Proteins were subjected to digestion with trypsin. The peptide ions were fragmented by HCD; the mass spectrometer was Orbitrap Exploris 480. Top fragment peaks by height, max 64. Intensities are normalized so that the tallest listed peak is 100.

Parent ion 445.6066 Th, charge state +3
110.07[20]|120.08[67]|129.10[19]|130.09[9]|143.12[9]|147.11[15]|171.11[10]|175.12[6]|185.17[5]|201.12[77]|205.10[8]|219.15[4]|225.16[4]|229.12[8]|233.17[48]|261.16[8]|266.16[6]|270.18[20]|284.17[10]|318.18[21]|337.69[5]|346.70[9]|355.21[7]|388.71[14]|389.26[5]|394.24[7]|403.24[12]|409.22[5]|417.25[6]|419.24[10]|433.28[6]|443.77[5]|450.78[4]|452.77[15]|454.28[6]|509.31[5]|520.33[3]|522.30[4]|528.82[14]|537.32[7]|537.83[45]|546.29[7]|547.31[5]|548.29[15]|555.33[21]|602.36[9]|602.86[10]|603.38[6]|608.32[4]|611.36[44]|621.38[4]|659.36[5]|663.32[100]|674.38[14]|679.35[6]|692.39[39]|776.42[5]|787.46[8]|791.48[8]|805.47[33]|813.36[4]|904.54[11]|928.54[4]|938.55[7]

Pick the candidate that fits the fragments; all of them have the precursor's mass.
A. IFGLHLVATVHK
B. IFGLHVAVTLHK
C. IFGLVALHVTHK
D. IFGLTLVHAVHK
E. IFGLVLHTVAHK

Best fit: E
The b and y ion matches total 10 for A, 11 for B, 11 for C, 10 for D and 16 for E.

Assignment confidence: 0.99
Interpreted peaks: imm. H (110.07), imm. F (120.08), y1-H2O (129.10), y1-NH3 (130.09), int(GL-CO) (143.12), y1 (147.11), int(GL) (171.11), int(TV) (201.12), int(FG) (205.10), a2 (233.17), b2 (261.16), y2-H2O (266.16), int(GLV) (270.18), y2 (284.17), b3 (318.18), y6-H2O²⁺ (337.69), y6²⁺ (346.70), y3 (355.21), y7-H2O²⁺ (394.24), y7²⁺ (403.24), int(HTVA) (409.22), int(FGLV) (417.25), y8-H2O²⁺ (443.77), y8²⁺ (452.77), y4 (454.28), y9²⁺ (509.31), y10-H2O²⁺ (528.82), y5-H2O (537.32), y10²⁺ (537.83), y5 (555.33), y11-H2O²⁺ (602.36), y11-H2O²⁺ isotope (602.86), y11²⁺ (611.36), y6-H2O (674.38), y6 (692.39), y7-H2O (787.46), y7 (805.47), y8 (904.54)